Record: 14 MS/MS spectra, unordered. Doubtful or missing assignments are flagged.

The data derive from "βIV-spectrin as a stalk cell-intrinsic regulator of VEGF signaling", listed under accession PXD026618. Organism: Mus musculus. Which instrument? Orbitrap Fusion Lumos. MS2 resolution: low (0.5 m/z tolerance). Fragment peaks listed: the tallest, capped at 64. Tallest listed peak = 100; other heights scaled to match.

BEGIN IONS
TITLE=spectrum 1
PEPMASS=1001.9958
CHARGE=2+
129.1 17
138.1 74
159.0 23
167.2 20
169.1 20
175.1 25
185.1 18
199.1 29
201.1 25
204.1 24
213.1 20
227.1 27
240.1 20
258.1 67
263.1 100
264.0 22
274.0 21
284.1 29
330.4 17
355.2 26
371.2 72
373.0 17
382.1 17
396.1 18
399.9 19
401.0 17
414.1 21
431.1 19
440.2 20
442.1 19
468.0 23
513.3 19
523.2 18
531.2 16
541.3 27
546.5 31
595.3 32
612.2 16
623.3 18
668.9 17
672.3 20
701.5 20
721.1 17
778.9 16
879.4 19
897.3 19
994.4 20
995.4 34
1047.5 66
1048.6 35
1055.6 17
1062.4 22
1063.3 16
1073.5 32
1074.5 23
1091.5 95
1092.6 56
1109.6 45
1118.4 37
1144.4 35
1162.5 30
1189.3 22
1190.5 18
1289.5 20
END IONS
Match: SAVLDSGLAPPGEAVTS[Phospho]PVR
Match probability: 95%
Theoretical neutral mass: 2001.9772 Da; Species: Mus musculus; Observed mass: 2001.977 Da; Residues whose order the peaks leave open: S1-A2, L4-A9, G12-V19
Ions assigned:
  159.0 b2
  175.1 y1
  240.1 b3-H2O
  258.1 b3
  371.2 y3 or b4
  440.2 y4-H3PO4
  541.3 y5-H3PO4
  546.5 y11-H3PO4^2 or y10^2
  595.3 y11^2
  612.2 b7-H2O
  994.4 y10-H3PO4
  995.4 y9
  1047.5 b12-H2O
  1048.6 b12-H2O iso1
  1091.5 y11-H3PO4
  1162.5 y12-H3PO4

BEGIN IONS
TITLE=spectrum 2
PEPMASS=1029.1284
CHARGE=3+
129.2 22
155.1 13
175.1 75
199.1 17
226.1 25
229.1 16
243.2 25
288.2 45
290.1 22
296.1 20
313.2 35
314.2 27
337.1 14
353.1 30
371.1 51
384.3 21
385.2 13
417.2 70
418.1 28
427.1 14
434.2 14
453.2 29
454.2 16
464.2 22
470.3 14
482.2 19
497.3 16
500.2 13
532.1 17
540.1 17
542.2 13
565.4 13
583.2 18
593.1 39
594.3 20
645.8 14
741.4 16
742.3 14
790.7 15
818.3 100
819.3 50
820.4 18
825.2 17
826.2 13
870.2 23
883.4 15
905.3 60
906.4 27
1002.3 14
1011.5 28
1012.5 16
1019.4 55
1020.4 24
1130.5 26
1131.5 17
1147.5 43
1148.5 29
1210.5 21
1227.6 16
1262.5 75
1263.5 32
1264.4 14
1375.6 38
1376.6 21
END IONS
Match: unassigned
Observed mass: 3084.363 Da

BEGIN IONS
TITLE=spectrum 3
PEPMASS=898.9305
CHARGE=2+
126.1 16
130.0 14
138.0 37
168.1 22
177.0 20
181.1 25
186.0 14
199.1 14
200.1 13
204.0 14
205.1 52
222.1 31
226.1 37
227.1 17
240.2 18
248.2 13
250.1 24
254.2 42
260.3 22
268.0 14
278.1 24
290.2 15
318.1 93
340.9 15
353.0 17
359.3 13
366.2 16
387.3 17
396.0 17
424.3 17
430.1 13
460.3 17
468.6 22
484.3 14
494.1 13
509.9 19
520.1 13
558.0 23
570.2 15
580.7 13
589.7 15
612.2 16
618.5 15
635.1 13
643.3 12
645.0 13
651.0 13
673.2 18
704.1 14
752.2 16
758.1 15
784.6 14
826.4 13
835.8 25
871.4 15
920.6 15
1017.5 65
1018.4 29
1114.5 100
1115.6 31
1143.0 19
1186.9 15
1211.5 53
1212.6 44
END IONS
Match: M[Oxidation]GLST[Phospho]PPPPAYESIIK
Match probability: 50%
Could also be: M[Oxidation]GLS[Phospho]TPPPPAYESIIK 50%
The peaks do not settle the modification site.
Species: Mus musculus; Observed mass: 1795.846 Da
Ions assigned (best match):
  130.0 y1-NH3
  177.0 a2
  205.1 b2
  260.3 y2
  290.2 a3
  318.1 b3
  460.3 y4
  558.0 y10^2 or a5
  752.2 y6 or a7
  920.6 y8
  1017.5 y9
  1018.4 y9 iso1
  1114.5 y10
  1115.6 y10 iso1
  1211.5 y11
  1212.6 y11 iso1

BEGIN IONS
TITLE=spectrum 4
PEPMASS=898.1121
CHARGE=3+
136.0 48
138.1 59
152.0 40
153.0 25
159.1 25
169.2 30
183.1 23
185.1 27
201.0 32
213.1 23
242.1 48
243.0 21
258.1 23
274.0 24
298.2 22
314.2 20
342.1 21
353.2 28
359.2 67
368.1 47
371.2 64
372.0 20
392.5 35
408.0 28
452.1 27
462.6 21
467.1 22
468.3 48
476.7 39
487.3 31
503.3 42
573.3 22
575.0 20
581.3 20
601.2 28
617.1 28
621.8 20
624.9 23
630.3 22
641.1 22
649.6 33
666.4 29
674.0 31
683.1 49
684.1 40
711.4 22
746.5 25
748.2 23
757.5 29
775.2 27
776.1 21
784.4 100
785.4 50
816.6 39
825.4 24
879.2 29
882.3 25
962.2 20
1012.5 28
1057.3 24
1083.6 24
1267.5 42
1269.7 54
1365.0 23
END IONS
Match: unassigned
Observed mass: 2691.314 Da

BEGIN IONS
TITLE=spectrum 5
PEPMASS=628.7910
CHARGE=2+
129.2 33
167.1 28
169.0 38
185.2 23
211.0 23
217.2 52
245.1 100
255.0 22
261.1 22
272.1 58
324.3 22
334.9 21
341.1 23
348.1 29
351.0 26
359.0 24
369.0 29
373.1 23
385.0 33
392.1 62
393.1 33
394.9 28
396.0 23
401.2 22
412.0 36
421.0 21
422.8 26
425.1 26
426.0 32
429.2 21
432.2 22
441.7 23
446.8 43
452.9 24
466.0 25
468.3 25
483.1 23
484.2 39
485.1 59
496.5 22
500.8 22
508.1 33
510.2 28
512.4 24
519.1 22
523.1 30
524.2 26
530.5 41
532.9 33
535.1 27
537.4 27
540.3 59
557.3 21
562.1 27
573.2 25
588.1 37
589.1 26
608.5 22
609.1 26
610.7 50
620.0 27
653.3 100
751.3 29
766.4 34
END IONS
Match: DEFLIQAS[Phospho]PR via the M+1 peak
Match probability: 99%
Theoretical neutral mass: 1254.5646 Da; Species: Mus musculus; Observed mass: 1255.567 Da (M+1 peak); Residues whose order the peaks leave open: D1-E2, I5-Q6, A7-S8, P9-R10
Ions assigned:
  217.2 a2
  245.1 b2
  272.1 y2
  341.1 y3-H3PO4
  392.1 b3
  510.2 y4
  540.3 y5-H3PO4
  653.3 y6-H3PO4
  751.3 y6
  766.4 y7-H3PO4

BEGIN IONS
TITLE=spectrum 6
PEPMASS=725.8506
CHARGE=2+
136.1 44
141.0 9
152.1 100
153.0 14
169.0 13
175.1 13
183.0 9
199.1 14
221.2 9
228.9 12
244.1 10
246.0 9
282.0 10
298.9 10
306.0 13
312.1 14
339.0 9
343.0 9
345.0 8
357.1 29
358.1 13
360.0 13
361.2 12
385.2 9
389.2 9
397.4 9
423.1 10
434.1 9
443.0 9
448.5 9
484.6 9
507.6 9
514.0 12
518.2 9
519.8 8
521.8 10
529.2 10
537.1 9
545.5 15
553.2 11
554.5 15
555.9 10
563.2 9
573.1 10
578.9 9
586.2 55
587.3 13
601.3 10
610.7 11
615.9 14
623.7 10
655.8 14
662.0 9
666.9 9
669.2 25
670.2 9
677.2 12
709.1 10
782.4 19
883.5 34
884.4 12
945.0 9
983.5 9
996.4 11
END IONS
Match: LDQLTIT[Phospho]PEAGGR
Match probability: 75%
Could also be: LDQLT[Phospho]ITPEAGGR 25%
The peaks do not settle the modification site.
Species: Mus musculus; Observed mass: 1449.687 Da
Ions assigned (best match):
  175.1 y1
  228.9 b2
  339.0 b3-H2O
  343.0 y4-NH3
  357.1 b3
  360.0 y4
  553.2 b5-H2O
  586.2 y6
  587.3 y6 iso1
  669.2 y7-H3PO4 or y12^2
  782.4 y8-H3PO4
  883.5 y9-H3PO4
  884.4 y9-H3PO4 iso1
  996.4 y10-H3PO4

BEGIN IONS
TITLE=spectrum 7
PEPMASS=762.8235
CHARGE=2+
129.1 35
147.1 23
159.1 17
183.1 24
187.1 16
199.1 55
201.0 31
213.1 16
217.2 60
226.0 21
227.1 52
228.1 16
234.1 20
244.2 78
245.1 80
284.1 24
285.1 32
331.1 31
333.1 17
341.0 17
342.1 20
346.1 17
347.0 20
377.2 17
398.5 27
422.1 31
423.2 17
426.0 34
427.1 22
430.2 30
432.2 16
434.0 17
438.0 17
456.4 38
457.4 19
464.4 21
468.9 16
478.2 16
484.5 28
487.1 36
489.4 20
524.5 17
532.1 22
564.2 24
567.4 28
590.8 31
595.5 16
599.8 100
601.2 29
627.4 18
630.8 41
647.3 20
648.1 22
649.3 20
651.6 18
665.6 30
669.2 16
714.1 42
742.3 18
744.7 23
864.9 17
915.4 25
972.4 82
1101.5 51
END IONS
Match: IDPEGSNSGGT[Phospho]WPK
Match probability: 65%
Could also be: IDPEGSNS[Phospho]GGTWPK 25%
The peaks do not settle the modification site.
Species: Mus musculus; Observed mass: 1523.632 Da
Ions assigned (best match):
  129.1 y1-H2O
  147.1 y1
  159.1 imm. W
  201.0 a2
  244.2 y2
  430.2 y3
  599.8 y12-H3PO4^2
  627.4 y6-H3PO4
  714.1 p-H3PO4^2
  915.4 y9-H3PO4
  972.4 y10-H3PO4
  1101.5 y11-H3PO4

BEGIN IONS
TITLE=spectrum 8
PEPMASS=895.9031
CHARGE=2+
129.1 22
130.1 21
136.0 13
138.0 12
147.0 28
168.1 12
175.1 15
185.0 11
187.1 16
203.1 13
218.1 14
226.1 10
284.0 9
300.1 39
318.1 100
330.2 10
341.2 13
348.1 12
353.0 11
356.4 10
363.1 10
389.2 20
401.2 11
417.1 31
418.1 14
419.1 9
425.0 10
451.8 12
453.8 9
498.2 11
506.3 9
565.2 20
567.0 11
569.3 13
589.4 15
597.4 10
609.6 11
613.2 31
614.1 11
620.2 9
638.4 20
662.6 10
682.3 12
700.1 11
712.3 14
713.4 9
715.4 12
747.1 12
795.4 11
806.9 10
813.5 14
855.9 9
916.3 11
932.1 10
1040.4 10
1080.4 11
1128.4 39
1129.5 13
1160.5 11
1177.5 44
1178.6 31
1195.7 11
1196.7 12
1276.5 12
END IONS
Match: DSDVVPFRET[Phospho]PSYAK
Match probability: 90%
Could also be: DSDVVPFRETPS[Phospho]YAK 5%
The peaks do not settle the modification site.
Theoretical neutral mass: 1789.7924 Da; Species: Mus musculus; Observed mass: 1789.792 Da; Residues whose order the peaks leave open: D1-S2, F7-R8, E9-T10, P11-Y13
Ions assigned (best match):
  129.1 y1-H2O
  136.0 imm. Y
  147.0 y1
  175.1 a2
  185.0 b2-H2O
  203.1 b2
  218.1 y2
  300.1 b3-H2O
  318.1 b3
  363.1 y3-H2O
  389.2 a4
  417.1 b4
  498.2 b5-H2O
  565.2 y5
  613.2 b6
  614.1 b6 iso1
  638.4 y10^2
  916.3 b8
  1080.4 y9-H3PO4
  1128.4 b10-H3PO4
  1129.5 b10-H3PO4 iso1
  1160.5 y9-H2O
  1177.5 y10-H3PO4

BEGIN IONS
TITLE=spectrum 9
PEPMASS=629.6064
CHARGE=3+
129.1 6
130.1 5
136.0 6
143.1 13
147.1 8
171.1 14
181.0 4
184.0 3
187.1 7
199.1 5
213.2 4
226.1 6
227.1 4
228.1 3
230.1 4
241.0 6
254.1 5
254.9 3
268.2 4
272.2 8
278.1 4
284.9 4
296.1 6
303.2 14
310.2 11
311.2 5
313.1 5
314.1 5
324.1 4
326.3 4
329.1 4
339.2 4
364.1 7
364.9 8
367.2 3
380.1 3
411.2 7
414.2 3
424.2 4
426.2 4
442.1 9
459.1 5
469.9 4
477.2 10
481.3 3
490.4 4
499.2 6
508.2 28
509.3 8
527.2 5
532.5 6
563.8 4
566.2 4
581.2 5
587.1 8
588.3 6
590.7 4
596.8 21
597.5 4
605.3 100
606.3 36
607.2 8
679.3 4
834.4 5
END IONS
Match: VATLNS[Phospho]EEENDPPTYK
Match probability: 90%
Could also be: VAT[Phospho]LNSEEENDPPTYK 10%
The peaks do not settle the modification site.
Theoretical neutral mass: 1885.7983 Da; Species: Mus musculus; Observed mass: 1885.797 Da; Residues whose order the peaks leave open: V1-A2, L4-N5, S6-E9, N10-D11
Ions assigned (best match):
  129.1 y1-H2O
  136.0 imm. Y
  143.1 a2
  147.1 y1
  171.1 b2
  254.1 b3-H2O
  272.2 b3
  303.2 y5^2
  310.2 y2
  367.2 b4-H2O
  411.2 y3
  499.2 b5
  508.2 y4
  509.3 y4 iso1
  605.3 y5
  606.3 y5 iso1
  834.4 y7

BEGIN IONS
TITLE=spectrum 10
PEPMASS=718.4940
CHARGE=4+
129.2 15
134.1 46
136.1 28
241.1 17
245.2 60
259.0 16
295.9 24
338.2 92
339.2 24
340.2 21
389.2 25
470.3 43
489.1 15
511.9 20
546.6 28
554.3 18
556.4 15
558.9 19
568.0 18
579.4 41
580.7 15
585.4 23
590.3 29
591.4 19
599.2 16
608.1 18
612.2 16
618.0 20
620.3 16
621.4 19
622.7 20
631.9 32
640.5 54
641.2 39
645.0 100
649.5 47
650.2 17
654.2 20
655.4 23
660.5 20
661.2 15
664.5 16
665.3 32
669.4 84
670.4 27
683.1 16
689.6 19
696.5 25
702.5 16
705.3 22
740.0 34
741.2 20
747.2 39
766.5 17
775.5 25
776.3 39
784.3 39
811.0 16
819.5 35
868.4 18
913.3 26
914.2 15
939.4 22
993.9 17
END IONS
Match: unknown
Observed mass: 2869.947 Da

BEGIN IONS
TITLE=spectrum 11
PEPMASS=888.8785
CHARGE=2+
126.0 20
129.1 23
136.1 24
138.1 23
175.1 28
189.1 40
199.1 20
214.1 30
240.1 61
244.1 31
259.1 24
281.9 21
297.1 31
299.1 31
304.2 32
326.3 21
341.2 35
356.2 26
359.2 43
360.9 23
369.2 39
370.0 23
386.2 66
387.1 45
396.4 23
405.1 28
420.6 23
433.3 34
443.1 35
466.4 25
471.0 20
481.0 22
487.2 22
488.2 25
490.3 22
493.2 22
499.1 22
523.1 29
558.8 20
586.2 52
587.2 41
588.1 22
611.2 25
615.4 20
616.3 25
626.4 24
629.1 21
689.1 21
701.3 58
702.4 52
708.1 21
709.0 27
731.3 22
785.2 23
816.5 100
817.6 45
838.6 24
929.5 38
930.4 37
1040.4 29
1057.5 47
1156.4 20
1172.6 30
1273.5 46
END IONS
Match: unassigned
Observed mass: 1775.742 Da

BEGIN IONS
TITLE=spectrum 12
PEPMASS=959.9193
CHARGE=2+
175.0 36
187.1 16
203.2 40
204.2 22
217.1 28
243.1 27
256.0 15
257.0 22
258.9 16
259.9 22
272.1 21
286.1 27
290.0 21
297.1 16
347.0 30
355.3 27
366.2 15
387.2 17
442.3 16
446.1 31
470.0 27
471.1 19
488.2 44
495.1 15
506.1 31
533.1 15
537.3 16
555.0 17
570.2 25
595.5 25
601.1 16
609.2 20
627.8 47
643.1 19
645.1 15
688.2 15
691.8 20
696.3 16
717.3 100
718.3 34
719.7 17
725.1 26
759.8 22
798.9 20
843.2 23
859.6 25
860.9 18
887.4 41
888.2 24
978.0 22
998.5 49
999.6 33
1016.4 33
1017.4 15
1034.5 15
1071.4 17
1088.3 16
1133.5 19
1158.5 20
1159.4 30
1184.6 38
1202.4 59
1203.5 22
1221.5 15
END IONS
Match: SDSDTLS[Phospho]VETSPSSVATR
Match probability: 65%
Could also be: SDSDTLSVETS[Phospho]PSSVATR 15%; SDSDT[Phospho]LSVETSPSSVATR 10%
The peaks do not settle the modification site.
Species: Mus musculus; Observed mass: 1917.824 Da
Ions assigned (best match):
  175.0 y1 or a2
  203.2 b2
  272.1 b3-H2O
  290.0 b3
  347.0 y3
  387.2 b4-H2O
  446.1 y4
  488.2 b5-H2O
  506.1 b5
  533.1 y5
  601.1 b6-H2O
  688.2 b7-H3PO4
  717.3 y7
  718.3 y7 iso1
  1034.5 y10
  1133.5 y11
  1202.4 b11 or y12-H3PO4

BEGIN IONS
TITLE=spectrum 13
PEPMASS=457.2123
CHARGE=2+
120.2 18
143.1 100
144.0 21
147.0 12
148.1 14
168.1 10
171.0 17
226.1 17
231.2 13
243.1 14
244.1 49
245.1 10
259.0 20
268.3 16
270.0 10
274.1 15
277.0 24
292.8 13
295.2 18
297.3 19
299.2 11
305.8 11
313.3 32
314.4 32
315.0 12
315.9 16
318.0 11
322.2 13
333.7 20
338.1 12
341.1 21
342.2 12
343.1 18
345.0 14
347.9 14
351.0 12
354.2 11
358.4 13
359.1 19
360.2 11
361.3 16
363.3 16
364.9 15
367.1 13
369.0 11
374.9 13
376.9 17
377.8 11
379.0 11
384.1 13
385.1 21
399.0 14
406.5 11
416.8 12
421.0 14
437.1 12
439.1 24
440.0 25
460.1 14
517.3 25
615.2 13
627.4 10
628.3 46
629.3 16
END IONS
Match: GLQGFS[Phospho]PK
Match probability: 99%
Theoretical neutral mass: 912.4106 Da; Species: Mus musculus; Observed mass: 912.410 Da; Residues whose order the peaks leave open: G1-L2, G4-S6
Ions assigned:
  120.2 imm. F
  143.1 a2
  147.0 y1
  171.0 b2
  226.1 y2-H2O
  244.1 y2
  299.2 b3
  313.3 y3-H3PO4
  517.3 y5-H3PO4
  615.2 y5

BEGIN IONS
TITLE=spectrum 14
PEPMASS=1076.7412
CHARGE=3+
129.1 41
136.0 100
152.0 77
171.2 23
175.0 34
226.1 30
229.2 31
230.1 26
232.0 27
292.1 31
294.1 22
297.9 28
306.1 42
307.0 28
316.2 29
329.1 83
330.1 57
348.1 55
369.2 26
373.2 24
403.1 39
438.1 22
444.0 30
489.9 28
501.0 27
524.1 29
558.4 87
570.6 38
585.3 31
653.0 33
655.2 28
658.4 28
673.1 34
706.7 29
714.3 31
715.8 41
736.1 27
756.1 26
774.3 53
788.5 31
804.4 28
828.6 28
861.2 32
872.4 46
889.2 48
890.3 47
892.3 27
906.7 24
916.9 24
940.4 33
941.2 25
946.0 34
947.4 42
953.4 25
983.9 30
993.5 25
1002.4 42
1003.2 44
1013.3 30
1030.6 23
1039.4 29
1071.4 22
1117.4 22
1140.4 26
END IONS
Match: LDSAVYKS[Phospho]DDS[Phospho]S[Phospho]DEGS[Phospho]LHIDTDTKPGR
Match probability: 20%
Could also be: LDS[Phospho]AVYKS[Phospho]DDS[Phospho]S[Phospho]DEGSLHIDTDTKPGR 10%; LDS[Phospho]AVYKS[Phospho]DDS[Phospho]SDEGS[Phospho]LHIDTDTKPGR 10%; LDS[Phospho]AVYKS[Phospho]DDSS[Phospho]DEGS[Phospho]LHIDTDTKPGR 5%
The peaks do not settle the modification site.
Observed mass: 3227.202 Da
Ions assigned (best match):
  136.0 imm. Y
  175.0 y1
  229.2 b2 or y4^2
  232.0 y2
  297.9 b3-H2O
  316.2 b3
  329.1 y3
  369.2 b4-H2O
  558.4 y5
  655.2 y6-H2O
  673.1 y6
  774.3 y7
  861.2 y15^2
  889.2 y8
  1002.4 y9